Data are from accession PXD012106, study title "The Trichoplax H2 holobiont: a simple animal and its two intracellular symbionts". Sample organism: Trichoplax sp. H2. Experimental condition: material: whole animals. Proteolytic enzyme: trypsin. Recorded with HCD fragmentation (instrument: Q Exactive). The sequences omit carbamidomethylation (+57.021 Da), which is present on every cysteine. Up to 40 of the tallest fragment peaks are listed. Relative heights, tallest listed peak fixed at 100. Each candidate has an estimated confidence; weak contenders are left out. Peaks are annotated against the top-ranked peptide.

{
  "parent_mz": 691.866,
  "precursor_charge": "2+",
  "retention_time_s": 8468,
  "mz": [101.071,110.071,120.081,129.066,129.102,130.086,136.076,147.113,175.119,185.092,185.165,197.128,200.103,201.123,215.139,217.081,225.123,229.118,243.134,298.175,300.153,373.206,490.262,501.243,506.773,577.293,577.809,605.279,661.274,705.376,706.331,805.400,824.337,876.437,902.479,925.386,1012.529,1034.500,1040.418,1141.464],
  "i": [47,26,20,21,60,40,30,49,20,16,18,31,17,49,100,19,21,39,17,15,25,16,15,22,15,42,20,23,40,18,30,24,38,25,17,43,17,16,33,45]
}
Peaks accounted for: 110.071 is immonium H | 129.102 is y1-H2O | 130.086 is y1-NH3 | 147.113 is y1 | 200.103 is int. AAG | 201.123 is a2 | 229.118 is b2 | 300.153 is b3 | 373.206 is int. ALTS | 506.773 is y10++ | 577.809 is y12++ | 705.376 is y7 | 1012.529 is y10
Peptide matches:
  DLAAGHIAALTSDK, fairly confident, 90%
PTMs: none; Formula: C59H99N17O21; Intensity explained: 33%; Bond coverage: 5 of 13; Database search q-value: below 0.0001
Probable co-eluting peptide: ELTDTYCYYR (2+), giving 175.119 is y1 | 243.134 is b2 | 501.243 is y3 | 661.274 is y4 | 824.337 is y5 | 925.386 is y6 | 1141.464 is y8